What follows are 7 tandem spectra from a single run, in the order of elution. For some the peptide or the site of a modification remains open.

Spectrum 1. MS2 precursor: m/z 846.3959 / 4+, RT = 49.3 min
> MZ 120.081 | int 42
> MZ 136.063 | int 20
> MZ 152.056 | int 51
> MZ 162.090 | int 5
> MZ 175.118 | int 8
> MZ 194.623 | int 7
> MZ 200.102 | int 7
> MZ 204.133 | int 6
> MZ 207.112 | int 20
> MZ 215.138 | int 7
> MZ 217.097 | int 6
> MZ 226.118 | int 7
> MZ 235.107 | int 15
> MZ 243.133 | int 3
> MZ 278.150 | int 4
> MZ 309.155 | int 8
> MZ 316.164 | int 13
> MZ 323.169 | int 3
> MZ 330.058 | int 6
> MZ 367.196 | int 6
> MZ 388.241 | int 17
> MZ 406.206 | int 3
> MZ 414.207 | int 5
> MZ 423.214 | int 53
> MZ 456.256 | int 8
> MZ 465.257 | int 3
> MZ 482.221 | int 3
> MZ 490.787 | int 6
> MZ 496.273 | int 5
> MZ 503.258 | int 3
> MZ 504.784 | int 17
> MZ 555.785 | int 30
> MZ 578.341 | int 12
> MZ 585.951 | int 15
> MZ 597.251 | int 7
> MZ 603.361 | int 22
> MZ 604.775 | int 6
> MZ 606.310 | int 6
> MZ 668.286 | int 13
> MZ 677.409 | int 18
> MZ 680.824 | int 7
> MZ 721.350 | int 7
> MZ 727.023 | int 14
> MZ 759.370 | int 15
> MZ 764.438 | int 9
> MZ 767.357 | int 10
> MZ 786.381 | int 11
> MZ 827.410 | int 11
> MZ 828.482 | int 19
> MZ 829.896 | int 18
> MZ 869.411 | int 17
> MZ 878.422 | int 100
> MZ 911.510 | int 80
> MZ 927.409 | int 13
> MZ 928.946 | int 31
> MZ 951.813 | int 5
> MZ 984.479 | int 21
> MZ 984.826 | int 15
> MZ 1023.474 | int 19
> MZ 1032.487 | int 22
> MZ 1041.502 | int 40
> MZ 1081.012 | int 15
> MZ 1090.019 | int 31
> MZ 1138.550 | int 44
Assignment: FSVIRPQT[Phospho]PPPQTPSSC[Carbamidomethyl]LTPVS[Phospho]PGTSDGRR 70%; FSVIRPQT[Phospho]PPPQTPSSC[Carbamidomethyl]LTPVSPGTS[Phospho]DGRR 15%; FSVIRPQT[Phospho]PPPQTPSSC[Carbamidomethyl]LTPVSPGT[Phospho]SDGRR 10%
Positional isomers that this scan does not fully resolve.
Assigned peaks (first sequence): 175.12 -> y1, 388.24 -> y3, 194.62 -> y3²⁺, 423.21 -> y8²⁺, 604.78 -> y11²⁺, 927.41 -> y17²⁺, 235.11 -> b2, 603.36 -> b5, 828.48 -> b7, 243.13 -> y4-H2O²⁺, 827.41 -> y8-H2O, 414.21 -> y8-H2O²⁺, 555.79 -> y11-H3PO4²⁺, 606.31 -> y12-H3PO4²⁺, 786.38 -> y15-H3PO4²⁺, 829.90 -> y16-H3PO4²⁺, 878.42 -> y17-H3PO4²⁺, 928.95 -> y18-H3PO4²⁺, 1041.50 -> y20-H3PO4²⁺, 1090.02 -> y21-H3PO4²⁺, 1138.55 -> y22-H3PO4²⁺, 217.10 -> b2-H2O, 316.16 -> b3-H2O, 911.51 -> b8-H3PO4, 456.26 -> b8-H3PO4²⁺, 504.78 -> b9-H3PO4²⁺, 207.11 -> a2, 215.14 -> int(LT), 226.12 -> int(PQ), 323.17 -> int(PPQ), 120.08 -> imm. F

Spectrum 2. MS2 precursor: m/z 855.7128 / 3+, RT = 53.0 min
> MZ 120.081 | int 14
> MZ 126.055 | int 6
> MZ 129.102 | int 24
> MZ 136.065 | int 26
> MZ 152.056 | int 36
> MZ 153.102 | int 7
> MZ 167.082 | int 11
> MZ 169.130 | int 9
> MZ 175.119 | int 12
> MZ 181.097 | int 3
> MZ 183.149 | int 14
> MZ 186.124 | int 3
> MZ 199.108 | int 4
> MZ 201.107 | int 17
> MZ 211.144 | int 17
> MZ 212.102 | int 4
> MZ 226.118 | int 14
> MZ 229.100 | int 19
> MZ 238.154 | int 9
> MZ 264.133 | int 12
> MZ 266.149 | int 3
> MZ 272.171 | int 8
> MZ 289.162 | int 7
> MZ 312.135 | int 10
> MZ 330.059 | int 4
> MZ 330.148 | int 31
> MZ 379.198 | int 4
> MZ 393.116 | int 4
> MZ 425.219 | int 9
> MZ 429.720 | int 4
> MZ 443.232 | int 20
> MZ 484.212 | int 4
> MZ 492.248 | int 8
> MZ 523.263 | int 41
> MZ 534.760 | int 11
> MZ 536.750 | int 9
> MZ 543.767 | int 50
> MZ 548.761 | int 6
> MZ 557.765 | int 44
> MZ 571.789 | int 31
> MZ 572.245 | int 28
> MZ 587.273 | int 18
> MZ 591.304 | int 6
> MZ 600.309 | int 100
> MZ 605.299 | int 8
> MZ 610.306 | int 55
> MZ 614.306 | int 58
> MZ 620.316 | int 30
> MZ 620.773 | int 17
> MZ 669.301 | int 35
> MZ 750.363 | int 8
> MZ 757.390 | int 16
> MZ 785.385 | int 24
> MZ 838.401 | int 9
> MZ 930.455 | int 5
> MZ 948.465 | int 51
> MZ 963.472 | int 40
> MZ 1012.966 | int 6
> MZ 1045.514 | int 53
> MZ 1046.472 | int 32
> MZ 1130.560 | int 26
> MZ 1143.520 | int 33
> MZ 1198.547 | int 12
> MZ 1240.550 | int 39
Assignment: IPMTPTSSFVS[Phospho]PPPPTAS[Phospho]PHSNR 70%; IPMTPTS[Phospho]SFVSPPPPTAS[Phospho]PHSNR 10%; IPMTPT[Phospho]SSFVSPPPPTAS[Phospho]PHSNR 5%; IPMTPTSS[Phospho]FVSPPPPTAS[Phospho]PHSNR 5%
Positional isomers that this scan does not fully resolve.
Assigned peaks (first sequence): 175.12 -> y1, 289.16 -> y2, 610.31 -> y5, 572.25 -> y10²⁺, 1240.55 -> y11, 620.77 -> y11²⁺, 669.30 -> y12²⁺, 211.14 -> b2, 443.23 -> b4, 750.36 -> y7-H3PO4, 948.47 -> y9-H3PO4, 1045.51 -> y10-H3PO4, 523.26 -> y10-H3PO4²⁺, 571.79 -> y11-H3PO4²⁺, 620.32 -> y12-H3PO4²⁺, 1012.97 -> y19-H3PO4²⁺, 425.22 -> b4-H2O, 1130.56 -> b11-H3PO4, 1046.47 -> b20-H3PO4²⁺, 183.15 -> a2, 181.10 -> int(TP-H2O), 199.11 -> int(TP), 229.10 -> int(PM), 312.14 -> int(PMT-H2O), 330.15 -> int(PMT), 120.08 -> imm. F

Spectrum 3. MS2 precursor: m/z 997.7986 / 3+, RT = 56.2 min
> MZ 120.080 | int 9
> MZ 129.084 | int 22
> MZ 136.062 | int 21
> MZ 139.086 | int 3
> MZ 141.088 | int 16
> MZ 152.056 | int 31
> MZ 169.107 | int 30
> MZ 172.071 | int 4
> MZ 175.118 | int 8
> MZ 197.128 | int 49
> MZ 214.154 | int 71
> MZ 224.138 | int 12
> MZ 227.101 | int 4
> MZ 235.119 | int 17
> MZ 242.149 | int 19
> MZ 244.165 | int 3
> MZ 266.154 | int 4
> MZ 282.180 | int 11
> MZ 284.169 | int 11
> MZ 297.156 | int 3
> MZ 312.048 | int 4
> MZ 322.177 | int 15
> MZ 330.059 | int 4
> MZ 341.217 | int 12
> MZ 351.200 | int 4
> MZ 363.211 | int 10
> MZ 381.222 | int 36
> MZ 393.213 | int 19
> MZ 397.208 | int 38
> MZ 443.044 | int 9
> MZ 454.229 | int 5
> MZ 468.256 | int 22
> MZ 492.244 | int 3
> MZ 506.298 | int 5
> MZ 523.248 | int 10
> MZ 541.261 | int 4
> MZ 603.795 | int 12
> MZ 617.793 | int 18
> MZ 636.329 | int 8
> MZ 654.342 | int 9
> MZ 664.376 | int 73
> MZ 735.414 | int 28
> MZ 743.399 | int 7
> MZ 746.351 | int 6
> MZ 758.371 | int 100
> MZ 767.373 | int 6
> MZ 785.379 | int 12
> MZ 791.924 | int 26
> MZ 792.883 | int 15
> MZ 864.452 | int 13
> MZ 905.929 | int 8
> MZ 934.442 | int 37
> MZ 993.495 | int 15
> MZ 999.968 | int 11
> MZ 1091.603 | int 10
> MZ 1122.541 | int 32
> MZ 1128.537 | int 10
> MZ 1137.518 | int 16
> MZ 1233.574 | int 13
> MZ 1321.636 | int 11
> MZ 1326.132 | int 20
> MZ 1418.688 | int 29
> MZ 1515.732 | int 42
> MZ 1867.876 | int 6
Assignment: QLPALDGSLMGPES[Phospho]PPAQEEEAPVSPHK 99%
Modifications: phosphorylation on S14
Assigned peaks: 284.17 -> y2, 381.22 -> y3, 468.26 -> y4, 664.38 -> y6, 735.41 -> y7, 864.45 -> y8, 993.50 -> y9, 1122.54 -> y10, 1321.64 -> y12, 1418.69 -> y13, 1515.73 -> y14, 758.37 -> y14²⁺, 242.15 -> b2, 363.21 -> y3-H2O, 1233.57 -> y11-NH3, 792.88 -> y15-H3PO4²⁺, 905.93 -> y17-H3PO4²⁺, 1867.88 -> y18-H3PO4, 934.44 -> y18-H3PO4²⁺, 999.97 -> y19-H3PO4²⁺, 1128.54 -> y22-H3PO4²⁺, 224.14 -> b2-H2O, 322.18 -> b3-NH3, 393.21 -> b4-NH3, 506.30 -> b5-NH3, 214.15 -> a2, 197.13 -> int(PV), 227.10 -> int(PE), 235.12 -> int(PH), 282.18 -> int(LPA), 297.16 -> int(PAQ), 397.21 -> int(PALD), 454.23 -> int(PALDG), 523.25 -> int(PPAQE), 541.26 -> int(PALDGS)

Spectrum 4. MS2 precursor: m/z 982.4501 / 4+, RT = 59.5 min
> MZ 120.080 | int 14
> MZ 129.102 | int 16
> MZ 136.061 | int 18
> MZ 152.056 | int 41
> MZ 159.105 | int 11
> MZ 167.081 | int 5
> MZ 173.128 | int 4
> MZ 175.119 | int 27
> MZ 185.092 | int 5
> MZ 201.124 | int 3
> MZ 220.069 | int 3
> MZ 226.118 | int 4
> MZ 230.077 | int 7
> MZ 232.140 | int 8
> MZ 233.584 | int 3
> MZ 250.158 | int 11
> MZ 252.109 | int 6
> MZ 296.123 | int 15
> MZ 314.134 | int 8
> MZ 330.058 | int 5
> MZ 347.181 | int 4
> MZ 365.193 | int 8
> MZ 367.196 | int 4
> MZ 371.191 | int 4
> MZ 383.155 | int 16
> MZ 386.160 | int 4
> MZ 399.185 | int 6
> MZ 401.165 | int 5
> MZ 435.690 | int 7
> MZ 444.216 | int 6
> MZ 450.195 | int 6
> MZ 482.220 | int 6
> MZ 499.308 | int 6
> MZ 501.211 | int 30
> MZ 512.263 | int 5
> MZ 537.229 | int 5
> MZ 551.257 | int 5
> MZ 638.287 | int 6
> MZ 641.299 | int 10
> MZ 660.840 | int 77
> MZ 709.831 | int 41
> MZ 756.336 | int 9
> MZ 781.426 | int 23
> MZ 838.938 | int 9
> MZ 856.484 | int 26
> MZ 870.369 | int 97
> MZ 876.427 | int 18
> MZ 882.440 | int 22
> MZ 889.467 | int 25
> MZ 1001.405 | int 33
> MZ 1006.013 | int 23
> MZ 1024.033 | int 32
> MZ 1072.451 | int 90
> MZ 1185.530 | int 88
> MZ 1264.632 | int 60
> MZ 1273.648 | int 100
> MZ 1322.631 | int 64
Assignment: HNLFEDNMALPS[Phospho]ESVSSLTDLKPPTGSNQAS[Phospho]PARR 25%; HNLFEDNMALPSES[Phospho]VSSLTDLKPPTGSNQAS[Phospho]PARR 20%; HNLFEDNMALPSESVS[Phospho]SLTDLKPPTGSNQAS[Phospho]PARR 10%; HNLFEDNMALPSESVSS[Phospho]LTDLKPPTGSNQAS[Phospho]PARR 10%; something unlisted 35%
Positional isomers that this scan does not fully resolve.
Assigned peaks (first sequence): 175.12 -> y1, 499.31 -> y4, 250.16 -> y4²⁺, 709.83 -> y13²⁺, 252.11 -> b2, 365.19 -> b3, 512.26 -> b4, 641.30 -> b5, 756.34 -> b6, 870.37 -> b7, 435.69 -> b7²⁺, 1001.41 -> b8, 501.21 -> b8²⁺, 1072.45 -> b9, 1185.53 -> b10, 660.84 -> y13-H3PO4²⁺, 781.43 -> y15-H3PO4²⁺, 838.94 -> y16-H3PO4²⁺, 889.47 -> y17-H3PO4²⁺, 1322.63 -> y25-H3PO4²⁺, 347.18 -> b3-H2O, 173.13 -> int(SL-CO), 201.12 -> int(SL), 230.08 -> int(DN), 120.08 -> imm. F

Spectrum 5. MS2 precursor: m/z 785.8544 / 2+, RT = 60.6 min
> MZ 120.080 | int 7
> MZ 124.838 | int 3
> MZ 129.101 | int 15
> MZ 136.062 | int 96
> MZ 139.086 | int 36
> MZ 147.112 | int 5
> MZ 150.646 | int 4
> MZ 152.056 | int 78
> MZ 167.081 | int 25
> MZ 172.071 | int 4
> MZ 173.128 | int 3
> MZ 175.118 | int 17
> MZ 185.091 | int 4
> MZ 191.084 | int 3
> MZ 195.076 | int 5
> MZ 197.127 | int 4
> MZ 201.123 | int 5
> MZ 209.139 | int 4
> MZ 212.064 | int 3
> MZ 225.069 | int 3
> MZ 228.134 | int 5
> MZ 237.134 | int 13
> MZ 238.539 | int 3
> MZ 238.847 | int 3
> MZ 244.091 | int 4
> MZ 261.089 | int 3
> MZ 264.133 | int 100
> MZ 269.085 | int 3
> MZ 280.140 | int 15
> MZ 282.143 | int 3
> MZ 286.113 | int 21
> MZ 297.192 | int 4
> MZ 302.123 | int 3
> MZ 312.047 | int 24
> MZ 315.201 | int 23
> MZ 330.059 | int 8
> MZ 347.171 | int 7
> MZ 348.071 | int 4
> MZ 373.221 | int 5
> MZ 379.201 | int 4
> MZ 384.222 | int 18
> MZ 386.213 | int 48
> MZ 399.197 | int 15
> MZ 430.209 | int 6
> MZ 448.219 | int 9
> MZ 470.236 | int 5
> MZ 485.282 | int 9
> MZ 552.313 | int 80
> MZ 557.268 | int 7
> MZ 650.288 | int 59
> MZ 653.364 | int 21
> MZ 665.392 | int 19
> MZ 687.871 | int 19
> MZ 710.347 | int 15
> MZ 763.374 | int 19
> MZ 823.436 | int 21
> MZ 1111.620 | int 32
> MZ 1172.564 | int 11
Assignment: S[Phospho]PPTTMLLPAS[Phospho]PAK 98%
Modifications: phosphorylation on S1 and phosphorylation on S11
Assigned peaks: 147.11 -> y1, 315.20 -> y3, 650.29 -> y6, 763.37 -> y7, 129.10 -> y1-H2O, 201.12 -> y2-NH3, 297.19 -> y3-H2O, 384.22 -> y4-H3PO4, 552.31 -> y6-H3PO4, 665.39 -> y7-H3PO4, 1111.62 -> y11-H3PO4, 653.36 -> y13-H3PO4²⁺, 167.08 -> b2-H3PO4, 264.13 -> b3-H3PO4, 710.35 -> b7-H3PO4, 823.44 -> b8-H3PO4

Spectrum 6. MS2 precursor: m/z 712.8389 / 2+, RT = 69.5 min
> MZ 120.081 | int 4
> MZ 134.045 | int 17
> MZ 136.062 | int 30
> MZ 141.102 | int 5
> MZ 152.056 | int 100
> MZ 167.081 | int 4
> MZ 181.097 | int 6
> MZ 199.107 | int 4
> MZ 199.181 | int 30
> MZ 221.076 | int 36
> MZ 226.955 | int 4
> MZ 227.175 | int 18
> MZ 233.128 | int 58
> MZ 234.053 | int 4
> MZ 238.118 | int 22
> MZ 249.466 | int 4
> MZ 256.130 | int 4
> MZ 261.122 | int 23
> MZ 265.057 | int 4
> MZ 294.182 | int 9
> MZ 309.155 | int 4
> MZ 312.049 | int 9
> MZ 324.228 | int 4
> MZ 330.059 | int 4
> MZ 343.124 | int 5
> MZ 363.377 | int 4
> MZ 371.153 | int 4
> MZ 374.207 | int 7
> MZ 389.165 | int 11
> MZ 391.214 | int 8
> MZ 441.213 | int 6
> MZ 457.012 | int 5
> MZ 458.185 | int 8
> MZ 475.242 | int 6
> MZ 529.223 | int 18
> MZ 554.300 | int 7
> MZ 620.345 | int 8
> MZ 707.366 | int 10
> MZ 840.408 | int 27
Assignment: LLPYPTLAS[Phospho]PASD 95%
Modifications: phosphorylation on S9
Assigned peaks: 134.05 -> y1, 221.08 -> y2, 389.17 -> y4, 227.18 -> b2, 324.23 -> b3, 371.15 -> y4-H2O, 458.19 -> y5-H3PO4, 529.22 -> y6-H3PO4, 840.41 -> y9-H3PO4, 199.18 -> a2, 238.12 -> int(PAS-H2O), 256.13 -> int(PAS), 374.21 -> int(LPY)

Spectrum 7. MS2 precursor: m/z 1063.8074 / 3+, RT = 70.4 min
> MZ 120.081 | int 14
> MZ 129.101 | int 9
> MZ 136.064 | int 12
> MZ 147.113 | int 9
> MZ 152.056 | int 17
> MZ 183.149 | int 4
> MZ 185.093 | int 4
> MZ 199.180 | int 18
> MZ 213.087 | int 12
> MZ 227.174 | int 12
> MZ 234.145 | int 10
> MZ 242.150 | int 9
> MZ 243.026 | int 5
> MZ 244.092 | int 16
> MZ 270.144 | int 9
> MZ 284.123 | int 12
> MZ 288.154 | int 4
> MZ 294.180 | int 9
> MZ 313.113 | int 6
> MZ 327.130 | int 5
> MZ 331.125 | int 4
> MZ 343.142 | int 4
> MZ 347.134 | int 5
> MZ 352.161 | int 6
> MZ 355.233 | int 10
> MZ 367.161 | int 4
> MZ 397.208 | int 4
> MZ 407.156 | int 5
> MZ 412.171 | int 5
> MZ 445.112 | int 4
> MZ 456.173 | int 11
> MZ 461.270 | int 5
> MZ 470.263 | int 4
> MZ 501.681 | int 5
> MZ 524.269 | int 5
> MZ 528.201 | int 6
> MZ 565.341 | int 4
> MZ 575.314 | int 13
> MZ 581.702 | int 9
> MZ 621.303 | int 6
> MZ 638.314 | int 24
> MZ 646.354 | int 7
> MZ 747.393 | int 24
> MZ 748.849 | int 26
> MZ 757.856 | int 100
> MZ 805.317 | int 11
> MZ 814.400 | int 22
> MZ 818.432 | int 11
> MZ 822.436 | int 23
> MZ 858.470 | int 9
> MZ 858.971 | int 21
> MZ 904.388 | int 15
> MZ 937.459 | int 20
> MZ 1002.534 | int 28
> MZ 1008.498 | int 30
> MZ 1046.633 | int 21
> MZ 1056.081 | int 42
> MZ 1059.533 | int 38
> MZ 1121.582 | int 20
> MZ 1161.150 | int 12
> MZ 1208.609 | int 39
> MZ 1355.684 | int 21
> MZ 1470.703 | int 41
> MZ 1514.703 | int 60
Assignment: NYS[Phospho]PTEMVC[Carbamidomethyl]ISSLLPDGGEGPSATANGGLSK 90%
Modifications: phosphorylation on S3 and carbamidomethylation on C9
Assigned peaks: 147.11 -> y1, 234.15 -> y2, 461.27 -> y5, 575.31 -> y6, 646.35 -> y7, 747.39 -> y8, 818.43 -> y9, 1002.53 -> y11, 1059.53 -> y12, 1514.70 -> y17, 757.86 -> y17²⁺, 814.40 -> y18²⁺, 445.11 -> b3, 129.10 -> y1-H2O, 748.85 -> y17-H2O²⁺, 347.13 -> b3-H3PO4, 805.32 -> b7-H3PO4, 904.39 -> b8-H3PO4, 244.09 -> int(GGE), 270.14 -> int(ISS-H2O), 284.12 -> int(EGP), 288.15 -> int(ISS), 327.13 -> int(PDGG), 456.17 -> int(PDGGE)

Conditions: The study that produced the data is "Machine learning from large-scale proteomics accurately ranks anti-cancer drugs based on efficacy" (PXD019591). The sample comes from Homo sapiens. Proteomic and phosphoproteomic profiling of a panel of AML, esophageal and hepatocellular carcinoma cell lines, each grown in three independent cultures, to train a machine learning model that ranks anti-cancer drugs by efficacy. Runs are basal profiles without drug treatment. Cleaved with trypsin. The instrument used was Q Exactive Plus.